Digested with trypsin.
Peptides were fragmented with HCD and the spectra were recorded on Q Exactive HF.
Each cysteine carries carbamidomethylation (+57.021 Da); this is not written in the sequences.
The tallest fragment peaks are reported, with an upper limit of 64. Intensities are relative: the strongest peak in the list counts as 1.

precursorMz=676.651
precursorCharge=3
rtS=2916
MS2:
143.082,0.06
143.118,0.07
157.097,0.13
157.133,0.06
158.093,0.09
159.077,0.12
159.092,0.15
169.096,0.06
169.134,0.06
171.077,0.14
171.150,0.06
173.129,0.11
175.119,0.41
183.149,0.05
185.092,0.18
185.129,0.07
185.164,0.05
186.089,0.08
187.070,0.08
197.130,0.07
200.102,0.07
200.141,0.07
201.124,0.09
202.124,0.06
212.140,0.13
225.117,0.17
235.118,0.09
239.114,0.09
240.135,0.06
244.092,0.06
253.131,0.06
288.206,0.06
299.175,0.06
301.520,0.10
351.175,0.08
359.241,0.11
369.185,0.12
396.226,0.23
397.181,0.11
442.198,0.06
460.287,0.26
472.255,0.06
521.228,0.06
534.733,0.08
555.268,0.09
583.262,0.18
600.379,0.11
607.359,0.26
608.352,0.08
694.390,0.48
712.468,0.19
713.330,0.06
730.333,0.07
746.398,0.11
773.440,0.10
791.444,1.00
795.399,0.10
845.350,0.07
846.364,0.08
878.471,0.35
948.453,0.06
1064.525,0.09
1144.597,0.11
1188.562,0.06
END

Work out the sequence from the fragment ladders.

The precursor, m/z 676.651 with charge state 3+, has neutral mass 2026.931 Da.

y ions read from the C-terminal end; the starting point is water plus a proton (19.018):
y1 175.119: +156.101 = R
y2 288.206: +113.087 = L/I
y3 359.241: +71.035 = A
y4 460.287: +101.046 = T
y5 607.359: +147.072 = F
y6 694.390: +87.031 = S
y7 791.444: +97.054 = P
y8 878.471: +87.027 = S
Remaining mass between the last y ion and MH+: 1149.47 = a gap (residues unknown)

The b series goes from the N-terminus, and its starting value is a proton (1.007):
b2 159.077: +158.070 = possibly A + S, or G + T (order not shown)
b4 397.181: +238.104 = possibly H + T (order not shown)
b5 583.262: +186.081 = W
b6 730.333: +147.071 = F
b7 845.350: +115.017 = D

The complement of y 878.471 lies 305.12 from b 845.350: a gap (residues unknown)

These singly charged ions give only part of the sequence: [gap 158.070][gap 238.104]WFD[gap 305.12]SPSFTALR. Mass does not tell L from I, so L stands for either.

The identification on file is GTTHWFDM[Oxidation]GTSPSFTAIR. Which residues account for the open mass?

158.070: GT, 158.069 by calculation
238.104: TH, 238.107 by calculation
305.12: M[Oxidation]GT, 305.105 by calculation
Its calculated mass is 2026.921 Da, and the precursor gives 2026.931.

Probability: 99%
Fragment matches: internal SP-CO (157.097); internal AI-CO (157.133); y1-NH3 (158.093); b2 (159.077); immonium W (159.092); y1 (175.119); internal SP (185.092); internal AI (185.129); internal TH (239.114); y2 (288.206); y3 (359.241); y7^2 (396.226); b4 (397.181); y4 (460.287); a5 (555.268); b5 (583.262); y5 (607.359); y6 (694.390); b6 (730.333); y7-H2O (773.440); y7 (791.444); b7 (845.350); y8 (878.471)